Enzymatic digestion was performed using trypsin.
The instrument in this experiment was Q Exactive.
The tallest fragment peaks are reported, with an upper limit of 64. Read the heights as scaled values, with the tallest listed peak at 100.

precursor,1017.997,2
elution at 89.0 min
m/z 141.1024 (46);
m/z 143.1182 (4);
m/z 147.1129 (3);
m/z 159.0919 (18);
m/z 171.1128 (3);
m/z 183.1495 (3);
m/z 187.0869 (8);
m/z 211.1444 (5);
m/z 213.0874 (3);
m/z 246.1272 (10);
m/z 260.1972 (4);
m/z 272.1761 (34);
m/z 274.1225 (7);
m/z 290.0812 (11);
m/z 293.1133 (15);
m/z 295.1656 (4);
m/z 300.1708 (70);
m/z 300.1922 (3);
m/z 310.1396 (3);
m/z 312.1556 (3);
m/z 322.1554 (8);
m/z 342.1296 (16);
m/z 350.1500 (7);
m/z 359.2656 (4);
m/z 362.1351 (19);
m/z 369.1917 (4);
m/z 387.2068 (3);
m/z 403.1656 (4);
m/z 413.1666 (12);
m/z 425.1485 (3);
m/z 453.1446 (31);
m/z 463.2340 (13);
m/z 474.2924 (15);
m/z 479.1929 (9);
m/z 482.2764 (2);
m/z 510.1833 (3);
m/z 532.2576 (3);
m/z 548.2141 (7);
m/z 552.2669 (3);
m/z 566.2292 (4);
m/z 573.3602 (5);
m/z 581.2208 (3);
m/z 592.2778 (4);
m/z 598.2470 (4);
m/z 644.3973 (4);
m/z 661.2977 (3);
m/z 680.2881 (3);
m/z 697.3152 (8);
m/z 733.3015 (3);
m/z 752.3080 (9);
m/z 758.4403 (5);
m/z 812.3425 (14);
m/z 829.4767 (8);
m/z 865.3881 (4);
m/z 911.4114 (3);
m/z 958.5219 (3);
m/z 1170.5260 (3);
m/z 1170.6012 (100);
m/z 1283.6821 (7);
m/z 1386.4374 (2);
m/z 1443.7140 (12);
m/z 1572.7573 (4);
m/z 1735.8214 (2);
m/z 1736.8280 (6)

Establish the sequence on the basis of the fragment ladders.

A precursor at m/z 1017.997 with charge 2+ means a neutral mass of 2033.979 Da.

y ladder (C-terminus first), start = water + proton (19.018):
y1 147.1129: +128.0951 = K
y2 260.1972: +113.0843 = L/I
y3 359.2656: +99.0684 = V
y4 474.2924: +115.0268 = D
y5 573.3602: +99.0678 = V
y6 644.3973: +71.0371 = A
y7 758.4403: +114.0430 = N
y8 829.4767: +71.0364 = A
y9 958.5219: +129.0452 = E
y11 1170.6012: +212.0793 = tentatively D + P, order unknown
y12 1283.6821: +113.0809 = L/I
y13 1443.7140: +160.0319 = C(+57.02)
y14 1572.7573: +129.0433 = E
y15 1735.8214: +163.0641 = Y
From the last y ion to the intact peptide (MH+): 299.17 = tentatively L/I + W, order unknown

The b-ion series, read from the N-terminus, with a start of 1.007 (one proton):
b2 300.1708: +299.1635 = tentatively L/I + W, order unknown
b3 463.2340: +163.0632 = Y
b4 592.2778: +129.0438 = E
b5 752.3080: +160.0302 = C(+57.02)
b6 865.3881: +113.0801 = L/I

What the steps support is [gap 299.1635]YEC(cam)L[gap 212.0793]EANAVDVLK; they leave the rest open. L stands for leucine or isoleucine, which have the same mass.

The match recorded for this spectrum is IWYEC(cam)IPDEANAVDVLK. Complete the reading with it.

The gap of 299.1635 is IW, calculated 299.163.
The gap of 212.0793 is PD, calculated 212.080.
The peptide's calculated mass is 2033.977 Da.

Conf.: 99%
Fragment matches: int(AV-CO) at 143.1182; y1 at 147.1129; W immonium at 159.0919; int(AV) at 171.1128; int(IP-CO) at 183.1495; int(IP) at 211.1444; int(PD) at 213.0874; int(C(cam)I-CO) at 246.1272; y2 at 260.1972; a2 at 272.1761; int(C(cam)I) at 274.1225; int(EC(cam)) at 290.0812; int(YE) at 293.1133; b2 at 300.1708; int(WY-CO) at 322.1554; int(PDE) at 342.1296; int(WY) at 350.1500; y3 at 359.2656; int(EC(cam)I) at 403.1656; int(PDEA) at 413.1666; int(YEC(cam)) at 453.1446; b3 at 463.2340; y4 at 474.2924; int(WYE) at 479.1929; int(YEC(cam)I) at 566.2292; y5 at 573.3602; b4 at 592.2778; int(PDEANA) at 598.2470; y6 at 644.3973; b5 at 752.3080; y7 at 758.4403; y8 at 829.4767; b6 at 865.3881; y9 at 958.5219; y11 at 1170.6012; y12 at 1283.6821; y13 at 1443.7140; y14 at 1572.7573; y15 at 1735.8214